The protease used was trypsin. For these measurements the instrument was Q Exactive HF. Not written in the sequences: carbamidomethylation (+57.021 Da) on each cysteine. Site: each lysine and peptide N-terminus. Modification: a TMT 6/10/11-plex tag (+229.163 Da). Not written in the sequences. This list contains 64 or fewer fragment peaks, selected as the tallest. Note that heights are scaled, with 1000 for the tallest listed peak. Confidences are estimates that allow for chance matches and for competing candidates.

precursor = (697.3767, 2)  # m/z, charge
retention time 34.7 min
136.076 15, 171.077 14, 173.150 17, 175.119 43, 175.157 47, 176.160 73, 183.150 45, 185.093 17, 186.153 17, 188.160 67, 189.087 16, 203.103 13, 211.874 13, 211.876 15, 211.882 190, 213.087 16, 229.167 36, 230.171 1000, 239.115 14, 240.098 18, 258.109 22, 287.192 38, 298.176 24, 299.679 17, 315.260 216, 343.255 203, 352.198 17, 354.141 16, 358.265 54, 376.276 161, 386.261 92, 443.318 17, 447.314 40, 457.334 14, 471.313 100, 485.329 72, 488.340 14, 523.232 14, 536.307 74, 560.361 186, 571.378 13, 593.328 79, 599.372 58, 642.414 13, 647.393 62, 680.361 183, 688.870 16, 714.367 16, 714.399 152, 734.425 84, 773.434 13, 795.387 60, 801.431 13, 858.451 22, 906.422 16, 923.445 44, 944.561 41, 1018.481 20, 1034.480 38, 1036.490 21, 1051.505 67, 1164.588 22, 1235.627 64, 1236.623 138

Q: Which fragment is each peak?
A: 230.17 -> intact tag | 315.26 -> a1 | 343.26 -> b1 | 680.36 -> y4 | 376.28 -> y1 | 714.40 -> b4 | 471.31 -> b2 | 593.33 -> y3 | 536.31 -> y2 | 1051.51 -> y7 | 795.39 -> y5 | 599.37 -> b3 | 358.27 -> y1-H2O | 923.45 -> y6 | 1034.48 -> y7-NH3 | 858.45 -> b6 | 1018.48 -> b7 | 443.32 -> a2 | 906.42 -> y6-NH3 | 688.87 -> precursor-NH3++ | 773.43 -> a5 | 571.38 -> a3 | 801.43 -> b5

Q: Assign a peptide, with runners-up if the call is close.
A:
- IQQDSGCK, 99%